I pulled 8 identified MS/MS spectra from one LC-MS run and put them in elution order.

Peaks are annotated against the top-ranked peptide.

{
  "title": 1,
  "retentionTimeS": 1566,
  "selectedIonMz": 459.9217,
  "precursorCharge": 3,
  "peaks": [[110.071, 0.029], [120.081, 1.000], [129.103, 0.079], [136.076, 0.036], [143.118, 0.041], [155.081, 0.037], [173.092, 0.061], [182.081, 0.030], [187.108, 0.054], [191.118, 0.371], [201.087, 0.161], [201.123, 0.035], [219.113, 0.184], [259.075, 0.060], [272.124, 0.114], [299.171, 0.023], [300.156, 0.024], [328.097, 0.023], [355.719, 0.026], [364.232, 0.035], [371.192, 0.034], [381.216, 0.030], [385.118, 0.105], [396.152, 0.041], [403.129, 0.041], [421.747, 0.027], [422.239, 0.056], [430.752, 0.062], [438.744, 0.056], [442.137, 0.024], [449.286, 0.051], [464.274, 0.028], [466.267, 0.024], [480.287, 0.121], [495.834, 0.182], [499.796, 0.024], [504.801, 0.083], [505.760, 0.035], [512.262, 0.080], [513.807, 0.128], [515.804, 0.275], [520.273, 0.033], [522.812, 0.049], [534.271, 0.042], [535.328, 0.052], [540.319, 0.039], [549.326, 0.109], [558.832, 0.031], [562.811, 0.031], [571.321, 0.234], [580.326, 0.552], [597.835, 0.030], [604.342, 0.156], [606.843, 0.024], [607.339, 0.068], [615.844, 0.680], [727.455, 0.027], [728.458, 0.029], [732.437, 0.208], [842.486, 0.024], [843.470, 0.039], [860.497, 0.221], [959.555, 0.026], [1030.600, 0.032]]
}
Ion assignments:
120.081: imm(F)
615.844: y11++
580.326: y10++
191.118: a2
515.804: y9++
571.321: y10-H2O++
860.497: y7
732.437: y6
219.113: b2
201.087: int. AE
604.342: y5
480.287: y8++
272.124: int. AEA
430.752: y7++
173.092: int. AE-CO
422.239: y7-NH3++
843.470: y7-NH3
371.192: int. AEAV
1030.600: y9
421.747: y7-H2O++
606.843: y11-H2O++
842.486: y7-H2O
300.156: int. EAV
299.171: int. AVQ
Best match: FAEAVQKSRKVD (high, 99%)

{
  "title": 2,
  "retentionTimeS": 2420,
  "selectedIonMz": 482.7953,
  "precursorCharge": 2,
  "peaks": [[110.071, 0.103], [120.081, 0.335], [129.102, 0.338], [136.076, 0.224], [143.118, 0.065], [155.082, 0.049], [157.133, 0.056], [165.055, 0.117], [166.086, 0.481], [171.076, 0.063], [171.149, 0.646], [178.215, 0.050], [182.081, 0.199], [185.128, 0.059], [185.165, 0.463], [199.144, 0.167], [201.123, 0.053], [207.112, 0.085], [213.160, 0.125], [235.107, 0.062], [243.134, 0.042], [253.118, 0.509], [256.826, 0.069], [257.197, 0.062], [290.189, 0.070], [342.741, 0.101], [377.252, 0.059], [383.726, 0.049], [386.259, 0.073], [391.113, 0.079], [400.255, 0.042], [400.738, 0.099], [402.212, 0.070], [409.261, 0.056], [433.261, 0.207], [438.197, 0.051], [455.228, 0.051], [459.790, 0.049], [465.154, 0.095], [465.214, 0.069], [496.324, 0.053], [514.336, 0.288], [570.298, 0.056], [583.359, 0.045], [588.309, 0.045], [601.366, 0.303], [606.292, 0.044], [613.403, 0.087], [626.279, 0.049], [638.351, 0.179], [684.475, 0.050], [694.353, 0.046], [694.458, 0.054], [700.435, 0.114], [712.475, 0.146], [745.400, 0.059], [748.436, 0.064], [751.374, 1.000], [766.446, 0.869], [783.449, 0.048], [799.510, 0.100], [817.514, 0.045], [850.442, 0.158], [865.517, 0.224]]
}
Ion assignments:
766.446: y7
171.149: a2
253.118: y2
166.086: y1
120.081: imm(F)
865.517: y8
433.261: y8++
638.351: y6
199.144: b2
712.475: b7
799.510: b8
748.436: y7-H2O
257.197: int. KK
235.107: y2-H2O
694.458: b7-H2O
201.123: int. SI
684.475: a7
383.726: y7++
400.255: b8++
Best match: VVKKGSISF (high, 99%)

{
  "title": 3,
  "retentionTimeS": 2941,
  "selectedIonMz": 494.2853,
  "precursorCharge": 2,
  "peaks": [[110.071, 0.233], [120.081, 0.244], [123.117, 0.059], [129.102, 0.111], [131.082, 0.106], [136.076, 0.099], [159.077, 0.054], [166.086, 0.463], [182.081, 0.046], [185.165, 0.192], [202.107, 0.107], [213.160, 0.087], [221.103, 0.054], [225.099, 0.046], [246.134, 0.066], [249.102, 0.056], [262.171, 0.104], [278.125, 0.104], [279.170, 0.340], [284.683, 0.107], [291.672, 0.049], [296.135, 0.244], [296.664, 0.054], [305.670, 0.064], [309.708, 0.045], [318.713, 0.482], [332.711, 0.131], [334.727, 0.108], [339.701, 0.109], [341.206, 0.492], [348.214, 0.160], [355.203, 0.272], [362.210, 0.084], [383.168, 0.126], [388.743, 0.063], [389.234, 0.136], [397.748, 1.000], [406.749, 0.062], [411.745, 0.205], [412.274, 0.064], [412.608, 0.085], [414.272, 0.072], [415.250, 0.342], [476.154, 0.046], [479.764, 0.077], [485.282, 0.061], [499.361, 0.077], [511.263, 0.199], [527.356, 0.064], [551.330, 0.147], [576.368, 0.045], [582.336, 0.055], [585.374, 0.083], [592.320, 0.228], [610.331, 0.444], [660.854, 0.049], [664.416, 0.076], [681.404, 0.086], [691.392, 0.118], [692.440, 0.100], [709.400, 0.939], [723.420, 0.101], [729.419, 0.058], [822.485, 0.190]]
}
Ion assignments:
709.400: b7
166.086: y1
610.331: b6
415.250: y7++
279.170: y2
355.203: b7++
296.135: b3
120.081: imm(F)
110.071: imm(H)
592.320: b6-H2O
411.745: b8++
511.263: b5
185.165: int. VI-CO
822.485: b8
383.168: b4
691.392: b7-H2O
131.082: a2
278.125: b3-H2O
692.440: y6
213.160: int. VI
681.404: a7
414.272: int. SKVV
305.670: b6++
485.282: precursor-H2O++
582.336: a6
159.077: b2
296.664: b6-H2O++
225.099: int. HS
Best match: SAHSKVVIF (high, 99%)

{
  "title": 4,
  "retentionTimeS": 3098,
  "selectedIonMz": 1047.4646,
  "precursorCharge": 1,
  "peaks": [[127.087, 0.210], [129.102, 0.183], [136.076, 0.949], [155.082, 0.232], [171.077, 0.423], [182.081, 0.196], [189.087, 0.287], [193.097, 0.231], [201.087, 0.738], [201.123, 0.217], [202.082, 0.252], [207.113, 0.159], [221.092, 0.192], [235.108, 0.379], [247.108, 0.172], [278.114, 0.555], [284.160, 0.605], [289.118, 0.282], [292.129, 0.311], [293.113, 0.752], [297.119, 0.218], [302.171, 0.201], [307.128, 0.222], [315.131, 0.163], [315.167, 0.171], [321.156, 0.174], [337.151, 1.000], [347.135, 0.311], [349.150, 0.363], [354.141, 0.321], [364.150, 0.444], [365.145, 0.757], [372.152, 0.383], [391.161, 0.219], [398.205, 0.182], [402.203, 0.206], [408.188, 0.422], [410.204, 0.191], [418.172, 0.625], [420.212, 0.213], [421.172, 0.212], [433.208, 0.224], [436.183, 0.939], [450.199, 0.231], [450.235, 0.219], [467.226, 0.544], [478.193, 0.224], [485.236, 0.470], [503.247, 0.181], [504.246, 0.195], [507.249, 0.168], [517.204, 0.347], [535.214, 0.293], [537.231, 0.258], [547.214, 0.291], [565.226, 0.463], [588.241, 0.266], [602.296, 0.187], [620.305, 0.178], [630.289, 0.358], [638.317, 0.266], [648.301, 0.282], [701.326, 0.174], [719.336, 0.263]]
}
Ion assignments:
136.076: imm(Y)
293.113: y2-H2O
485.236: b6-H2O
364.150: y3-H2O
189.087: b2
648.301: b7-H2O
719.336: b8-H2O
302.171: b3
182.081: y1
503.247: b6
Best match: STISGGYAEY (fairly high, 90%)

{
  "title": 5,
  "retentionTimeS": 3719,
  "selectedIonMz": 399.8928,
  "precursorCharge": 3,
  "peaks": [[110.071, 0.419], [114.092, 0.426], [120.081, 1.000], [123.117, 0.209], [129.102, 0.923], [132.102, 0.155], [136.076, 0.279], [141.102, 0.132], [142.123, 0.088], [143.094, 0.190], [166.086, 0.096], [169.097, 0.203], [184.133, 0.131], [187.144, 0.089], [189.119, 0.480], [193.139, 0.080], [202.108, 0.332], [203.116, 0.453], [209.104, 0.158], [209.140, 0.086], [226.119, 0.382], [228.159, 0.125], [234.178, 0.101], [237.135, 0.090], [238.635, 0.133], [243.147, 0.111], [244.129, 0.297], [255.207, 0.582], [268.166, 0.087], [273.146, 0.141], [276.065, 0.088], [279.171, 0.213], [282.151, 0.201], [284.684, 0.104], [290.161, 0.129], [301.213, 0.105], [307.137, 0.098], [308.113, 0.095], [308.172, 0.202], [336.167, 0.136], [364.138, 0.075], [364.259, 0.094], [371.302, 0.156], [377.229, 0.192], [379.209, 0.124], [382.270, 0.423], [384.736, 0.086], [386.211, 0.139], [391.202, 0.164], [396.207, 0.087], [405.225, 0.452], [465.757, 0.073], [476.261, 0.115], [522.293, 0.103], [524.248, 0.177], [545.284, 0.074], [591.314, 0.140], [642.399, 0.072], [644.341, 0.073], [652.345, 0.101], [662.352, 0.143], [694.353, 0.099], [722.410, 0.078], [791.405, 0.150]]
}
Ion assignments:
120.081: imm(F)
203.116: b4++
405.225: b4
114.092: y1-H2O
110.071: imm(H)
279.171: y2
169.097: b2
308.172: int. AVH
282.151: b6++
377.229: a4
132.102: y1
791.405: b8
273.146: b6-H2O++
238.635: b5++
141.102: a2
379.209: int. AVHA
476.261: b5
522.293: y4
268.166: b3
396.207: b8++
722.410: y6
545.284: b6-H2O
465.757: y8++
Best match: PAVHASLDKFL (high, 99%)

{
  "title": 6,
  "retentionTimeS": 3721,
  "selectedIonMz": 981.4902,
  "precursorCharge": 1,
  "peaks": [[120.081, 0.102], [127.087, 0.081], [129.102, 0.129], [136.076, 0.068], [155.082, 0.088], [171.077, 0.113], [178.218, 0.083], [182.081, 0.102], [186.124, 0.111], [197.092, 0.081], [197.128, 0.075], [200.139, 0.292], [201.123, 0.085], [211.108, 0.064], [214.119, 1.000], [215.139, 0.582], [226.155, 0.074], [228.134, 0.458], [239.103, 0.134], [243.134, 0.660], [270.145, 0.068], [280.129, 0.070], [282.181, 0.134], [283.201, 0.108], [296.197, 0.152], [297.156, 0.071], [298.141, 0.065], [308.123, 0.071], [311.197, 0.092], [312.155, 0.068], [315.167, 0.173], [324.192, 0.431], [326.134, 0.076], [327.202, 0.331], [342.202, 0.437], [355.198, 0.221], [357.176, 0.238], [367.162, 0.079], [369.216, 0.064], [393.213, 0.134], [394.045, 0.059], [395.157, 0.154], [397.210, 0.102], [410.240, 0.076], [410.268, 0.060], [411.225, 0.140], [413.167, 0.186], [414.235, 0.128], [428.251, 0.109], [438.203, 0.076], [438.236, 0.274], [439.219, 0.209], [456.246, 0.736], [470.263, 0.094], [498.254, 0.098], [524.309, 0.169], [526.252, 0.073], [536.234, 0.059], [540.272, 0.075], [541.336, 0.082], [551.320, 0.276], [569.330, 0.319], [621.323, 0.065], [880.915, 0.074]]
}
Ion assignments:
456.246: b4
243.134: b2
215.139: a2
342.202: b3
327.202: int. IVN
569.330: b5
551.320: b5-H2O
438.236: b4-H2O
439.219: b4-NH3
413.167: y4
315.167: int. NIS
395.157: y4-H2O
239.103: y2
414.235: int. VNIS
428.251: a4
182.081: y1
541.336: a5
326.134: y3
526.252: y5
297.156: int. NIS-H2O
308.123: y3-H2O
136.076: imm(Y)
Best match: EIVNISSGY (high, 99%)

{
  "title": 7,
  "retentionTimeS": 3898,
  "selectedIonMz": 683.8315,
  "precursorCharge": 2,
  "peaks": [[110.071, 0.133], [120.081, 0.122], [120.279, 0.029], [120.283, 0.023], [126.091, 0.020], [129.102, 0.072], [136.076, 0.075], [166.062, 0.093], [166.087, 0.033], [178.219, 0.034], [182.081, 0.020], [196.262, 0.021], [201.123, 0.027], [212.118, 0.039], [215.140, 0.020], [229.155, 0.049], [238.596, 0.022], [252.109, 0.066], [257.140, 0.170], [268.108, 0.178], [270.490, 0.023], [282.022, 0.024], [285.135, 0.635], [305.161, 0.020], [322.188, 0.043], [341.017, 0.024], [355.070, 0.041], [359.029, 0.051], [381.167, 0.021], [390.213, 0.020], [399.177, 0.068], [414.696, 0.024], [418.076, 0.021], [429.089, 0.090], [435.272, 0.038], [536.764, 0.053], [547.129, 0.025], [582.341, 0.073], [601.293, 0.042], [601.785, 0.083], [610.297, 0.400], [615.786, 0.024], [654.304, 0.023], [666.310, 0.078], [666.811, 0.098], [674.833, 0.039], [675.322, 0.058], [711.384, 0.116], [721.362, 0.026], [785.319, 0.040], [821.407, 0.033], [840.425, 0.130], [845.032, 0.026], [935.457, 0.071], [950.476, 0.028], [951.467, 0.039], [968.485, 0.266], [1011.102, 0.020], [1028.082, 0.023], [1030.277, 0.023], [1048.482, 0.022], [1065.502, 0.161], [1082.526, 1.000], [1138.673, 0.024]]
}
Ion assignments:
1082.526: y8
285.135: b2
610.297: y9++
968.485: y7
257.140: a2
1065.502: y8-NH3
110.071: imm(H)
840.425: y6
120.081: imm(F)
711.384: y5
601.785: y9-NH3++
582.341: y4
399.177: b3
252.109: int. HN
675.322: precursor-NH3++
322.188: y2
601.293: b9++
785.319: b6
951.467: y7-NH3
435.272: y3
166.087: y1
950.476: y7-H2O
381.167: b3-H2O
305.161: y2-NH3
Best match: FHNQEEFLRF (high, 99%)

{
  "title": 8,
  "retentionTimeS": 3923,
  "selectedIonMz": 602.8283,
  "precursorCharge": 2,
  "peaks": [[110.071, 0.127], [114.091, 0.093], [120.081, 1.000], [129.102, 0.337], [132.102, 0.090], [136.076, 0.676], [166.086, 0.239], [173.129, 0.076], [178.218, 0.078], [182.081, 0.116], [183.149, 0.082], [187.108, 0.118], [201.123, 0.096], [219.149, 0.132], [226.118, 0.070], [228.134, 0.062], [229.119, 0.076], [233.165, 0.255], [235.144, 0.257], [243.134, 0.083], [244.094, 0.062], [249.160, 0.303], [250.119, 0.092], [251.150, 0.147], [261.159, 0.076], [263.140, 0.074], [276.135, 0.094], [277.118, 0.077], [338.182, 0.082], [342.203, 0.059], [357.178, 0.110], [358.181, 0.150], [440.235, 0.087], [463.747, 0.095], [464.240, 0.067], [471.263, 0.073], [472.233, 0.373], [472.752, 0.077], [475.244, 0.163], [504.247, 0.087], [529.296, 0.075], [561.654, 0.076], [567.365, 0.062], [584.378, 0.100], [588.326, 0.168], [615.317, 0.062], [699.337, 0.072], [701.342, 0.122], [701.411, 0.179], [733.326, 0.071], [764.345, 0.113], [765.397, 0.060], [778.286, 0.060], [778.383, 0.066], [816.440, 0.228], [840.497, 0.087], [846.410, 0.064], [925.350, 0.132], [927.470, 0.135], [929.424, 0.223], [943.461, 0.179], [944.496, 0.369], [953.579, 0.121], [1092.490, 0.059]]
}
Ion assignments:
120.081: imm(F)
136.076: imm(Y)
944.496: y7
233.165: a2
816.440: y6
701.411: y5
588.326: y4
475.244: y3
251.150: int. IH
927.470: y7-NH3
110.071: imm(H)
182.081: y1
357.178: int. LQD
201.123: int. DL-CO
463.747: y7-H2O++
504.247: b4
338.182: y2
472.752: y7++
261.159: b2
229.119: int. DL
529.296: y8++
464.240: y7-NH3++
244.094: int. QD
342.203: int. DLI
Best match: FLQDLIHRY (high, 99%)

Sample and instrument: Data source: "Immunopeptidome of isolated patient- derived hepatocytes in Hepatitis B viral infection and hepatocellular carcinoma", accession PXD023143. Origin (species): Homo sapiens. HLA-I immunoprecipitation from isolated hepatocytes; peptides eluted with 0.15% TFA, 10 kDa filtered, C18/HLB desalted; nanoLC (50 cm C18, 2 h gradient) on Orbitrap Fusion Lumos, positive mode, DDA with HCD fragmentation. Experimental condition: extract: HLA-I bound peptides (immunoprecipitation). The samples were not digested with a protease. The spectra come from Orbitrap Fusion Lumos, and fragmentation was by HCD.